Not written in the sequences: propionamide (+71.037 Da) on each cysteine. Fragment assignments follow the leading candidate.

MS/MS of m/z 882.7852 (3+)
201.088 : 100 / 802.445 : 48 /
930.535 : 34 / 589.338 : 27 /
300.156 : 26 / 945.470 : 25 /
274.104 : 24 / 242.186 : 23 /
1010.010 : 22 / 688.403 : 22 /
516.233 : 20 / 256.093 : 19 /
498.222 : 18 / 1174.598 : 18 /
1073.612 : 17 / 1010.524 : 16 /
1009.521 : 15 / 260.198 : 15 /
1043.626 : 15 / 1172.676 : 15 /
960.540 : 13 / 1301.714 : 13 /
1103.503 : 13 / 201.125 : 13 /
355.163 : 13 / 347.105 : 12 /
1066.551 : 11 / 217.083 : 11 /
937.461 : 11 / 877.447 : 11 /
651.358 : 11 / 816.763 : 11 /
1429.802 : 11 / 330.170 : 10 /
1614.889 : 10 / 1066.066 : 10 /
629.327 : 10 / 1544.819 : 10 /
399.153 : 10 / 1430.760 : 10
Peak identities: {"260.20": "y2 +LK", "589.34": "y5 +TNN", "688.40": "y6 +V", "802.45": "y7 +N", "930.54": "y8 +K", "1043.63": "y9 +L", "1172.68": "y10 +E", "1301.71": "y11 +E", "651.36": "y11 2+", "1430.76": "y12 +E", "945.47": "y16 2+", "1009.52": "y17 2+ +K", "1066.07": "y18 2+ +L", "201.09": "b2 +AE", "300.16": "b3 +V", "516.23": "b5 +SE", "629.33": "b6 +L", "1103.50": "b10", "242.19": "y2-H2O", "498.22": "b5-H2O", "201.13": "internal-VT", "217.08": "internal-SE", "330.17": "internal-SEL", "347.11": "internal-CGD"}
Possible identities:
- AEVSELKCGDLEEELKNVTNNLK (prob. 99%)
Modifications: only the fixed ones
Formula: C111H188N30O42S
Monoisotopic mass: 2645.3218 Da
Explained intensity: 69%
Organism: Homo sapiens
Order not shown by the fragments: A1-E2, S4-E5, C8-D10, T19-N21, L22-K23

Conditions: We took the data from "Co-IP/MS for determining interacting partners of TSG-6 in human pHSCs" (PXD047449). Source organism: Homo sapiens. Proteins were cut into peptides with trypsin. Run on Orbitrap Fusion, fragmented with HCD.